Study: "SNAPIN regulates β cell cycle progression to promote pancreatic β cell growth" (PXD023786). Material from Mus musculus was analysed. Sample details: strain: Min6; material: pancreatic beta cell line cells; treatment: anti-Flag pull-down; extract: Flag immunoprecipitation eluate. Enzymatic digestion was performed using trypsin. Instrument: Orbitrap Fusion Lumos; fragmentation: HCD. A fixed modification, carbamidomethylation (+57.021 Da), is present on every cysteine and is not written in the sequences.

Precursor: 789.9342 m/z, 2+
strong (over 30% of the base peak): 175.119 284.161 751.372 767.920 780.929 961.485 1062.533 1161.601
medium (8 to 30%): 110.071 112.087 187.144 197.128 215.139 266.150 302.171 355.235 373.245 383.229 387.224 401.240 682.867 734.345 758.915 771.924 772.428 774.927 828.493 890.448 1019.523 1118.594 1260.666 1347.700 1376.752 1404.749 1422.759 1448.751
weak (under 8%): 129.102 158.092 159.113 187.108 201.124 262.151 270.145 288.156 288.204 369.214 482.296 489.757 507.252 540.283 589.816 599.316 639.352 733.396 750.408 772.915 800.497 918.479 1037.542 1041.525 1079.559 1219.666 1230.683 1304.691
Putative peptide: LTSVVTARPFGTSSR, 99%
PTMs: none
Elemental formula: C68H115N21O22
Mass error: +0.8 ppm
Matched intensity: 75%
Backbone bonds with an ion: 11 of 14
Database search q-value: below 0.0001
Source protein: LIM domain only 7 (Lmo7, A0AAQ4VMW3)
Position in protein: 903-917
Protein's organism: Mus musculus
Peak assignments: 175.119 y1 | 262.151 y2 | 507.252 y5 | 751.372 y7 | 489.757 y9^2 | 1079.559 y10 | 540.283 y10^2 | 589.816 y11^2 | 639.352 y12^2 | 682.867 y13^2 | 733.396 y14^2 | 215.139 b2 | 302.171 b3 | 401.240 b4 | 828.493 b8 | 1230.683 b12 | 1404.749 b14 | 158.092 y1-NH3 | 734.345 y7-NH3 | 890.448 y8-NH3 | 961.485 y9-NH3 | 1062.533 y10-NH3 | 1161.601 y11-NH3 | 1260.666 y12-NH3 | 1347.700 y13-NH3 | 1448.751 y14-NH3 | 197.128 b2-H2O | 284.161 b3-H2O | 383.229 b4-H2O | 482.296 b5-H2O | 187.144 a2 | 373.245 a4 | 800.497 a8 | 1376.752 a14 | 780.929 p-H2O^2 | 159.113 internal-SV-CO | 187.108 internal-SV | 201.124 internal-VT | 270.145 internal-TSV-H2O | 288.156 internal-TSV | 387.224 internal-TSVV | 112.087 imm R-NH3